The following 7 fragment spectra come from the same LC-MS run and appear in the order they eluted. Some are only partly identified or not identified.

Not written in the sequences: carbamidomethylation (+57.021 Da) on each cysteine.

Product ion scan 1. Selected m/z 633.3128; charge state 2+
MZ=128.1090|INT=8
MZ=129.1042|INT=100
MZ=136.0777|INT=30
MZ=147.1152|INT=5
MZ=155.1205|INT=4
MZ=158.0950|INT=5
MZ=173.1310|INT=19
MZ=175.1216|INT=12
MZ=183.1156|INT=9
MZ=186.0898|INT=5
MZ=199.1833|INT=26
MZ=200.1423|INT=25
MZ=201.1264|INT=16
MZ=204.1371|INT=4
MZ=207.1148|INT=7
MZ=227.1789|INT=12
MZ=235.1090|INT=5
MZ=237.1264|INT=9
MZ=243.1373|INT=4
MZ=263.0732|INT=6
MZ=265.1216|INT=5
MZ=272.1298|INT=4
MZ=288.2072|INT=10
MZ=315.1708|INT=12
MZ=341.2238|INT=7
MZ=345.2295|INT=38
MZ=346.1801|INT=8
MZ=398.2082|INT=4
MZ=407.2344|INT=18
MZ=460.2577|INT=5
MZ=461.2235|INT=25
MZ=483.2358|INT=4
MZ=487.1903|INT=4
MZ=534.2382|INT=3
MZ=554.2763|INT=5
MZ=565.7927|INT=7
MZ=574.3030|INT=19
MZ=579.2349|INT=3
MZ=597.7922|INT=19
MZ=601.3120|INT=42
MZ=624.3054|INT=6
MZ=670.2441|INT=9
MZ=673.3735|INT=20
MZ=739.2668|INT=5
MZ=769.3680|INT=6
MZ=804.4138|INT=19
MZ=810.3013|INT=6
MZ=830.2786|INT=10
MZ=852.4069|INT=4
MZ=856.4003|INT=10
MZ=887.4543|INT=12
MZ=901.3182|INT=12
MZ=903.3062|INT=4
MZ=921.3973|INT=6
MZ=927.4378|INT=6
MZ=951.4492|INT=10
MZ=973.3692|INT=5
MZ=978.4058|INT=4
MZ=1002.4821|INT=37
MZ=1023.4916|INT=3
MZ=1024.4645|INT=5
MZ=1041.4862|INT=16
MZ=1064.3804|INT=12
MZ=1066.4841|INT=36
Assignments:
- 158.0950: y1-NH3
- 175.1216: y1
- 183.1156: b2-NH3
- 200.1423: b2
- 288.2072: y2
- 315.1708: b3
- 345.2295: y3
- 398.2082: b4-CH4SO
- 460.2577: y4
- 565.7927: y10-CH4SO 2+
- 574.3030: y5
- 597.7922: y10 2+
- 601.3120: precursor-CH4SO 2+
- 624.3054: precursor-H2O 2+
- 673.3735: y6
- 804.4138: y7
- 887.4543: y8-CH4SO
- 921.3973: b8
- 951.4492: y8
- 1002.4821: y9-CH4SO
- 1066.4841: y9
Candidates:
1) AKDM(ox)MVNDGIR - 0.95

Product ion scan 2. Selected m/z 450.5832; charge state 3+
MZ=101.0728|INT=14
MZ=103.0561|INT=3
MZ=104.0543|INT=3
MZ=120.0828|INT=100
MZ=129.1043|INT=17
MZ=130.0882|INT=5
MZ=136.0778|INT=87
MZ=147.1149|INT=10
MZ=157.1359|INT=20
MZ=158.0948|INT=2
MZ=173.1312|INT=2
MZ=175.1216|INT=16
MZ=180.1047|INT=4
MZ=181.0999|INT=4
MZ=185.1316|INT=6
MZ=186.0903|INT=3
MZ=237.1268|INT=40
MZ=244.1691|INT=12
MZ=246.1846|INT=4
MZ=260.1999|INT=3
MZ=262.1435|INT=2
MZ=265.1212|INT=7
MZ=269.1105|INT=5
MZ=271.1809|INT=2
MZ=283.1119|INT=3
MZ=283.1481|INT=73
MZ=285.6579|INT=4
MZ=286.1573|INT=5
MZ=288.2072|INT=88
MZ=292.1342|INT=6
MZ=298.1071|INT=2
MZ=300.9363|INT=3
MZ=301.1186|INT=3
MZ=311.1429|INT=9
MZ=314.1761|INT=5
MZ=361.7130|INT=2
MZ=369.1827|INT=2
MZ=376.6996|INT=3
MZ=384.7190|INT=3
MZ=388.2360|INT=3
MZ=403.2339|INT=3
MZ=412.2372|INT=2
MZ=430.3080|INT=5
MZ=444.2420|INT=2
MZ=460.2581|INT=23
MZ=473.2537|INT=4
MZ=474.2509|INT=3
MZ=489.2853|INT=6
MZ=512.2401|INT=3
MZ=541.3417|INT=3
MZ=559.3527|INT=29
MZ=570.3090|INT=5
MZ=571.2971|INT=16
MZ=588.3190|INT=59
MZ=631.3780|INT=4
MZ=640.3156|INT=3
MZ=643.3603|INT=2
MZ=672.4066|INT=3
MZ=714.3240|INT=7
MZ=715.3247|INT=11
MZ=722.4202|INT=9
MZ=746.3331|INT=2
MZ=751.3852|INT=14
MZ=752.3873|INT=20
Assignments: -
Candidates: unidentified

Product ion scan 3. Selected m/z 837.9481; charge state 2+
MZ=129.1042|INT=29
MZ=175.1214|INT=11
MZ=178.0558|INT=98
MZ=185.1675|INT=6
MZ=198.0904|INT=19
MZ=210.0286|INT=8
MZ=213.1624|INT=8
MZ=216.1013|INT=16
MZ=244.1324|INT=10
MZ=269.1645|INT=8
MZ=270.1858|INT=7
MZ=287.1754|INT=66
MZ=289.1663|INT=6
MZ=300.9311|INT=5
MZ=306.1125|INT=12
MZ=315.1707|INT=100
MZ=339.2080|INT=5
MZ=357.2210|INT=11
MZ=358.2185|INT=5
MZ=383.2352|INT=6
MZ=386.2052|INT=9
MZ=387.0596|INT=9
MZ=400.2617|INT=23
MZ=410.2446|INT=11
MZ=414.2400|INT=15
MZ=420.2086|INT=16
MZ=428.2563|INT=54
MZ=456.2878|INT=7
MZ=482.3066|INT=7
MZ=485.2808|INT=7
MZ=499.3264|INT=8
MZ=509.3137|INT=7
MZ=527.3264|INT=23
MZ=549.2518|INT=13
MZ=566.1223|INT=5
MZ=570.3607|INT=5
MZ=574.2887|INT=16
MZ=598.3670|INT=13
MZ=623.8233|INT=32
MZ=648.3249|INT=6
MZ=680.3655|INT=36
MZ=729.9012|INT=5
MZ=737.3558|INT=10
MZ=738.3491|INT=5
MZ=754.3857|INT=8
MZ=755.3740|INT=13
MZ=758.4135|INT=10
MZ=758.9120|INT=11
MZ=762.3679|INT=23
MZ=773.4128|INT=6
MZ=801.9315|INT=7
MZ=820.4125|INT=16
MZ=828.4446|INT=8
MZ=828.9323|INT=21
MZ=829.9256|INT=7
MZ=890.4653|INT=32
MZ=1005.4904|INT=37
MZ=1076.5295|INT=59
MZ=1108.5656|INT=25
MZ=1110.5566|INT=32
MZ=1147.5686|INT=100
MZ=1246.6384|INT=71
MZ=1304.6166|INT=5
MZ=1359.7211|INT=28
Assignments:
- 175.1214: y1
- 185.1675: internal VI-CO
- 198.0904: b3-H2O
- 213.1624: internal VI
- 216.1013: b3
- 244.1324: internal DK
- 270.1858: internal GVI
- 287.1754: a4
- 289.1663: y2
- 315.1707: b4
- 357.2210: internal SGVI
- 400.2617: a5
- 410.2446: b5-H2O
- 420.2086: y3
- 428.2563: b5
- 509.3137: b6-H2O
- 527.3264: b6
- 549.2518: y4
- 574.2887: y10 2+
- 598.3670: b7
- 623.8233: y11 2+
- 648.3249: y5
- 680.3655: y12 2+
- 729.9012: y13 2+
- 758.4135: y14 2+
- 758.9120: y14 2+ 13C
- 762.3679: y6
- 801.9315: y15 2+
- 828.4446: precursor-H2O 2+
- 828.9323: precursor-NH3 2+
- 890.4653: y7
- 1005.4904: y8
- 1076.5295: y9
- 1147.5686: y10
- 1246.6384: y11
- 1359.7211: y12
Candidates:
1) ASGVIVAADKNVEMNR as its M+1 isotope - 0.99

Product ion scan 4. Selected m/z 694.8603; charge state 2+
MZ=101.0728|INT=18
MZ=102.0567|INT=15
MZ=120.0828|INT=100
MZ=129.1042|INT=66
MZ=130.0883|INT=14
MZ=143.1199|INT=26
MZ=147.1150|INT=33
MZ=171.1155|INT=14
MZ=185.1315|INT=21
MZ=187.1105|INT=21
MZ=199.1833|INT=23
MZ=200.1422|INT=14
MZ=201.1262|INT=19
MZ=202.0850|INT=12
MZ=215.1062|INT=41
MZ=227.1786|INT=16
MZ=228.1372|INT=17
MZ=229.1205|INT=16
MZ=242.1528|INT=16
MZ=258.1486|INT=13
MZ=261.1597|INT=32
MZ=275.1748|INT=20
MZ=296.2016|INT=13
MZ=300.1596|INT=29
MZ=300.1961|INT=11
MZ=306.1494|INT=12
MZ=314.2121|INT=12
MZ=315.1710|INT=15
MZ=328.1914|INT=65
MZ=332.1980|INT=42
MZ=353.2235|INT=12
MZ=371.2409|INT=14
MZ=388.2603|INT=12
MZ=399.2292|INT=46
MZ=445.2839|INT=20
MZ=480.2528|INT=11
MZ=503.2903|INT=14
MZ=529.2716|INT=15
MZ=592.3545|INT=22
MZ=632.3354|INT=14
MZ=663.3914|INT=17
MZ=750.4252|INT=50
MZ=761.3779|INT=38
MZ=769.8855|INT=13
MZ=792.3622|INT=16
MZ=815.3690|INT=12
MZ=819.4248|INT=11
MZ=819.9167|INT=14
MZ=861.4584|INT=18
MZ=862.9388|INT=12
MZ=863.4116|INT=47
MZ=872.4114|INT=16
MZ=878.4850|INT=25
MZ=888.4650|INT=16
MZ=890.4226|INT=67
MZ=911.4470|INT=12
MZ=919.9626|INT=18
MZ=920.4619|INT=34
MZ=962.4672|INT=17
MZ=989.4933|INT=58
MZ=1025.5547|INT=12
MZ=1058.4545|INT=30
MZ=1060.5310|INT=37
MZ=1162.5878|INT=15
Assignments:
- 101.0728: imm Q
- 102.0567: imm E
- 129.1042: y1-H2O
- 130.0883: y1-NH3
- 147.1150: y1
- 187.1105: a2
- 215.1062: b2
- 258.1486: y2-NH3
- 275.1748: y2
- 300.1596: internal DLA
- 300.1961: a3
- 328.1914: b3
- 388.2603: y3
- 399.2292: b4
- 503.2903: y4
- 632.3354: y5
- 761.3779: y6
- 872.4114: y7-H2O
- 890.4226: y7
- 989.4933: y8
- 1060.5310: y9
Candidates:
1) VDLAVEEEDIQK as its M+1 isotope - 0.99

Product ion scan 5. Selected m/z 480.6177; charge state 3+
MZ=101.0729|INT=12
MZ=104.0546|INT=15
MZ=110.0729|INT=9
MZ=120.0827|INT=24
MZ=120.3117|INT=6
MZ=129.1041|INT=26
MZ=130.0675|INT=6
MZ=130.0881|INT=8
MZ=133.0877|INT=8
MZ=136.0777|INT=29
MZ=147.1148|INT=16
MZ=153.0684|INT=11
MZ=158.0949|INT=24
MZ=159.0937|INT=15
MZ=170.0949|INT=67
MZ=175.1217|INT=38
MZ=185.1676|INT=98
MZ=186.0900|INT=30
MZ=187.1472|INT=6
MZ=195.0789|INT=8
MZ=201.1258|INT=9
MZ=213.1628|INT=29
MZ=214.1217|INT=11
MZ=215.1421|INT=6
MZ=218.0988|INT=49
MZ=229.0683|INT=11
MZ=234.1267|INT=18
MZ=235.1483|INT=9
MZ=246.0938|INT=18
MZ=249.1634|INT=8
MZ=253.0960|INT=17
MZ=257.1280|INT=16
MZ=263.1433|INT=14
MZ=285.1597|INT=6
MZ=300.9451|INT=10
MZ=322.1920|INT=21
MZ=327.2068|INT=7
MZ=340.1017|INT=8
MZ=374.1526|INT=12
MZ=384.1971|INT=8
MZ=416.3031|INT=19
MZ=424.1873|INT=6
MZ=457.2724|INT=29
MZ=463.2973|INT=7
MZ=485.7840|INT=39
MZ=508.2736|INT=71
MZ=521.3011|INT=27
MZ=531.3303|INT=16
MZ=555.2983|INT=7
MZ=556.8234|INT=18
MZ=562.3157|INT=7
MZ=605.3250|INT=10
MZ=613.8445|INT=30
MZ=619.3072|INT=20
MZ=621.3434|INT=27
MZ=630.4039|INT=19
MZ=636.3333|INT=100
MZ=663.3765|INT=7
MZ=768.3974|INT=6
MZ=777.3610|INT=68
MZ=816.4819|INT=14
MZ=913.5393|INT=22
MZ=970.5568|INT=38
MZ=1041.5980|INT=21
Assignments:
- 158.0949: y1-NH3
- 159.0937: imm W
- 175.1217: y1
- 185.1676: a2
- 213.1628: b2
- 257.1280: internal NAA
- 285.1597: internal VNA
- 327.2068: b3
- 416.3031: y3
- 457.2724: y7 2+
- 485.7840: y8 2+
- 521.3011: y9 2+
- 531.3303: y4
- 556.8234: y10 2+
- 605.3250: y11-NH3 2+
- 613.8445: y11 2+
- 630.4039: y5
- 663.3765: y12 2+
- 816.4819: y6
- 913.5393: y7
- 970.5568: y8
- 1041.5980: y9
Candidates:
1) IVNAAGPWVDKLR as its M+1 isotope - 0.99

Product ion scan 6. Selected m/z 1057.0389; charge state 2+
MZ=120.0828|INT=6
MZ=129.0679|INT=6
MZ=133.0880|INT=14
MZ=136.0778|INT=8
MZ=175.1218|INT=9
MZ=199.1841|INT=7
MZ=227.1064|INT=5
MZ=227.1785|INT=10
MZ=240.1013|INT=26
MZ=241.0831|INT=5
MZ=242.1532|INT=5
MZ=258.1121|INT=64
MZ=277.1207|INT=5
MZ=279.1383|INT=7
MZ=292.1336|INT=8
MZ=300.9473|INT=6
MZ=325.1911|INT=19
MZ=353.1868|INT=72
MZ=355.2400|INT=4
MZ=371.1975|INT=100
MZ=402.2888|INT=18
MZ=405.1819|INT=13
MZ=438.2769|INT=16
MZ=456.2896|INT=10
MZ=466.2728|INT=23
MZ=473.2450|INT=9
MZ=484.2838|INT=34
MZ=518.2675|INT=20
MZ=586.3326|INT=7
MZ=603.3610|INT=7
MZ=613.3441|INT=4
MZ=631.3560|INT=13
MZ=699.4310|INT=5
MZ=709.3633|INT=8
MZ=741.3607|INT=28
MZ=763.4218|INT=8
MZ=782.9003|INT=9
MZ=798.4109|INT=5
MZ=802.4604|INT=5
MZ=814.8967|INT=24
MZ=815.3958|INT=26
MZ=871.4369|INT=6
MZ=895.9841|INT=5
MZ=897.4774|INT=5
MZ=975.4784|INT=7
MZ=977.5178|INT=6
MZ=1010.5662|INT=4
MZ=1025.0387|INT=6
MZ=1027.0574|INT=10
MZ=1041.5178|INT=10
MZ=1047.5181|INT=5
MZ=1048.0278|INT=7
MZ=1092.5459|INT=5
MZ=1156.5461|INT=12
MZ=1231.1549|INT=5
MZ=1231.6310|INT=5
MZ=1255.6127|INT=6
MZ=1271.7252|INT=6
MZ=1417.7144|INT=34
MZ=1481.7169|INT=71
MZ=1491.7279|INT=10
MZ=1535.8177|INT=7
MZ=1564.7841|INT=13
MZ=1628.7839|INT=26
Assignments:
- 120.0828: imm F
- 136.0778: imm Y
- 175.1218: y1
- 199.1841: internal LI-CO
- 227.1064: internal PE
- 227.1785: internal LI
- 240.1013: b2-H2O
- 241.0831: b2-NH3
- 242.1532: internal QL
- 258.1121: b2
- 353.1868: b3-H2O
- 355.2400: internal QLI
- 371.1975: b3
- 402.2888: y3
- 456.2896: a4
- 466.2728: b4-H2O
- 473.2450: internal FPEV
- 484.2838: b4
- 603.3610: a5
- 613.3441: b5-H2O
- 631.3560: b5
- 709.3633: y12-CH4SO 2+
- 741.3607: y12 2+
- 763.4218: y6
- 782.9003: y13-CH4SO 2+
- 814.8967: y13 2+
- 815.3958: y13 2+ 13C
- 871.4369: y14 2+
- 977.5178: y8-CH4SO
- 1041.5178: y8
- 1048.0278: precursor-NH3 2+
- 1092.5459: y9-CH4SO
- 1156.5461: y9
- 1255.6127: y10
- 1417.7144: y12-CH4SO
- 1481.7169: y12
- 1564.7841: y13-CH4SO
- 1628.7839: y13
Candidates:
1) EQLIFPEVDYDM(ox)VDKVR as its M+1 isotope - 0.99

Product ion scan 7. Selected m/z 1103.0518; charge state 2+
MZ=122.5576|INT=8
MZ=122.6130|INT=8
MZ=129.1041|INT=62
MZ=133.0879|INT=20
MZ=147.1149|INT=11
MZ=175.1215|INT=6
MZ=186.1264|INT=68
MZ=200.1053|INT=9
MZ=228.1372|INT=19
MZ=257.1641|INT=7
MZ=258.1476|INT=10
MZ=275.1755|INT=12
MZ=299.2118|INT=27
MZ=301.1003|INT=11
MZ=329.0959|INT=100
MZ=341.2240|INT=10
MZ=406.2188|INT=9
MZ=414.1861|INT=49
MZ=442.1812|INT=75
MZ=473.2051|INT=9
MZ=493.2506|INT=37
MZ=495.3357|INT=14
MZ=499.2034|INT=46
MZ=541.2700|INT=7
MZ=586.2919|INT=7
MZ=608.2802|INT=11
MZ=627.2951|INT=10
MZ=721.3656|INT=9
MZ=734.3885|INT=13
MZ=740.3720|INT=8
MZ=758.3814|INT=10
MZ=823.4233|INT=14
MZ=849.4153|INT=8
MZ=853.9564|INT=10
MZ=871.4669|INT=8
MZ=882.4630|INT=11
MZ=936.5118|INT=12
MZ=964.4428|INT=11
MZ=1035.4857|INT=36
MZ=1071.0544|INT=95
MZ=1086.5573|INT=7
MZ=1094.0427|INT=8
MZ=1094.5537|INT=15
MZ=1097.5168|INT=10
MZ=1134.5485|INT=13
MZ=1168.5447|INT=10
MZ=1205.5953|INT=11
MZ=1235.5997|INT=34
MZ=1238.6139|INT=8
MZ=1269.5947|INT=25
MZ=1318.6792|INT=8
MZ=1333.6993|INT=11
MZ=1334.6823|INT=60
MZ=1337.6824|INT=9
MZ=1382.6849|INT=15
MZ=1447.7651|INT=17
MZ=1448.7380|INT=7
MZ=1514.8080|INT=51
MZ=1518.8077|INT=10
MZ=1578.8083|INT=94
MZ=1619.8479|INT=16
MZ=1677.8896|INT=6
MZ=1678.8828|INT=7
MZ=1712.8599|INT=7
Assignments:
- 129.1041: y1-H2O
- 147.1149: y1
- 186.1264: internal GK
- 257.1641: y2-H2O
- 258.1476: y2-NH3
- 275.1755: y2
- 299.2118: internal LGK
- 301.1003: a3
- 329.0959: b3
- 406.2188: y3
- 414.1861: a4
- 442.1812: b4
- 493.2506: y4
- 499.2034: b5
- 608.2802: y5
- 627.2951: b6
- 721.3656: y6
- 823.4233: b8
- 853.9564: y15 2+
- 882.4630: y16 2+
- 936.5118: b9
- 1071.0544: precursor-CH4SO 2+
- 1094.0427: precursor-H2O 2+
- 1094.5537: precursor-H2O 2+ 13C
- 1097.5168: y9
- 1168.5447: y10
- 1205.5953: y11-CH4SO
- 1269.5947: y11
- 1318.6792: y12-CH4SO
- 1382.6849: y12
- 1514.8080: y14-CH4SO
- 1578.8083: y14
- 1712.8599: b16
Candidates:
1) CN(-nh3)ALGKPVITATQM(ox)LDSMQK - 0.75

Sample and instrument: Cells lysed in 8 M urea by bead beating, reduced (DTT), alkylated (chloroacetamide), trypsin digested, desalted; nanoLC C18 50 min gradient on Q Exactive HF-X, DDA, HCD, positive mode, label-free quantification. Conditions of this sample: material: bacterial cells; medium: meat simulation medium; time: exponential growth phase. Digestion protease: trypsin. Spectra were acquired by HCD fragmentation; the instrument was Q Exactive HF-X.